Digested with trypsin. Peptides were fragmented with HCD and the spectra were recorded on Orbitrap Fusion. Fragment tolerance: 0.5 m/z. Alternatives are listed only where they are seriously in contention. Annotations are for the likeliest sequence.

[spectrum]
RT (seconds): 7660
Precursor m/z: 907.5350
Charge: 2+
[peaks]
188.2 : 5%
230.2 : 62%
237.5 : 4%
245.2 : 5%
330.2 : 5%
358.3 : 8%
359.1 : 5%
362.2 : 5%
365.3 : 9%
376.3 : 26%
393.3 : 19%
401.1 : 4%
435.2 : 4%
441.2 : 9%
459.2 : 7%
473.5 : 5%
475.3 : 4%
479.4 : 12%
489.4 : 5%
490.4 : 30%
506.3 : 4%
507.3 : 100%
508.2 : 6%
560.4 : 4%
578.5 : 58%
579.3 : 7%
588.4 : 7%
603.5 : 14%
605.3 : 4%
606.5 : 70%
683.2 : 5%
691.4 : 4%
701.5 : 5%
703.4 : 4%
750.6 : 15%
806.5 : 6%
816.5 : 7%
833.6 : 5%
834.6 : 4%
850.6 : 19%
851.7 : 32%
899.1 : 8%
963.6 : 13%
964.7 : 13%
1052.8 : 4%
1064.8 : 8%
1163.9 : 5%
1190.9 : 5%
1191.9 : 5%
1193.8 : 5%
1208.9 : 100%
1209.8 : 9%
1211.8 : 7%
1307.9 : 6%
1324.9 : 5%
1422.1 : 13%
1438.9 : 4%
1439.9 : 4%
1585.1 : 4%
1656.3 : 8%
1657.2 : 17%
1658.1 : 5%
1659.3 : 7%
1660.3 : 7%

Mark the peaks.
  376.3 y1
  603.5 y3
  750.6 y4
  851.7 y5
  964.7 y6
  1208.9 y8
  1307.9 y9
  1422.1 y10
  393.3 b1
  507.3 b2
  606.5 b3
  703.4 b4
  850.6 b5
  963.6 b6
  1064.8 b7
  1211.8 b8
  1324.9 b9
  1438.9 b10
  358.3 y1-H2O
  1190.9 y8-H2O
  1191.9 y8-NH3
  489.4 b2-H2O
  588.4 b3-H2O
  1193.8 b8-H2O
  365.3 a1
  479.4 a2
  578.5 a3
  490.4 y2 or b2-NH3
  508.2 b2 13C
  1209.8 y8 13C
  1439.9 b10 13C

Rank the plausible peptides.
[+229.1629]-YNVPFLTFINK[+229.1629] (99%)

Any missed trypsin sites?
Count: 0.